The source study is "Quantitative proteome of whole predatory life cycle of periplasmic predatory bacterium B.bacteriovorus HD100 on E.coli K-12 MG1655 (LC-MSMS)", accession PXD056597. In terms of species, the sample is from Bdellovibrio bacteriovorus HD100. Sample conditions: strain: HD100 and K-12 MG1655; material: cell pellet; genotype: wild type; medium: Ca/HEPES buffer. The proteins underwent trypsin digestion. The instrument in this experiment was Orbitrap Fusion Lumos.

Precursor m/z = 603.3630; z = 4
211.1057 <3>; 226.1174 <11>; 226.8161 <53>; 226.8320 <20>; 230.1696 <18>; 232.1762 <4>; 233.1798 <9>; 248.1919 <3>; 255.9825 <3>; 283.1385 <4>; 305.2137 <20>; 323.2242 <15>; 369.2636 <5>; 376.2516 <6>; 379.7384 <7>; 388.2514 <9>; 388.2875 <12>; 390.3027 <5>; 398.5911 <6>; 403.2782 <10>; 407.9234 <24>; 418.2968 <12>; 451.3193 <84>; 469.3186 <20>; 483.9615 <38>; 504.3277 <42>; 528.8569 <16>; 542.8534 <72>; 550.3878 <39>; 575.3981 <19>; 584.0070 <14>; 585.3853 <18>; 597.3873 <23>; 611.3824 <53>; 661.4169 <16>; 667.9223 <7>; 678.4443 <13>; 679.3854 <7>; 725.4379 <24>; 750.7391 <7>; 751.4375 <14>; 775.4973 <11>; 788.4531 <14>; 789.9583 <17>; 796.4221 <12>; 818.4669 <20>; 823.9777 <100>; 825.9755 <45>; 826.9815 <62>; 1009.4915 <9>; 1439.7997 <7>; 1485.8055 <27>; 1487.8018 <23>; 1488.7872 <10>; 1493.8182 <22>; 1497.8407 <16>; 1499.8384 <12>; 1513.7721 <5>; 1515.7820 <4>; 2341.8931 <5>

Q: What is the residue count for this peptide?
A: 13 residues long.

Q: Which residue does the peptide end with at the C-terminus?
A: Lysine [K].

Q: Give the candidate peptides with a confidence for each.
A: [TMTpro]-K[TMTpro]VTFHIDEGPQVK[TMTpro] 0.99

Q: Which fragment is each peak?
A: 283.1385: internal-GPQ, 305.2137: tag ion, 369.2636: b1(2+), 379.7384: y4-NH3(2+), 388.2514: y4(2+), 407.9234: b5(3+), 451.3193: y1, 469.3186: b3(2+), 483.9615: b7(3+), 542.8534: b4(2+), 550.3878: y2, 611.3824: b5(2+), 661.4169: y3-NH3, 667.9223: b6(2+), 678.4443: y3, 725.4379: b7(2+), 775.4973: y4, 789.9583: b8(2+), 818.4669: b9(2+)

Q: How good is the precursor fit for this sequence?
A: The m/z calculates to 603.3623, so the error is +1.1 ppm.

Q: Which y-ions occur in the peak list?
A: y1, y2, y3 and y4.

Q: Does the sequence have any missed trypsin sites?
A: 1, located after K1.

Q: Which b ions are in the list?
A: b1, b3, b4, b5, b6, b7, b8 and b9.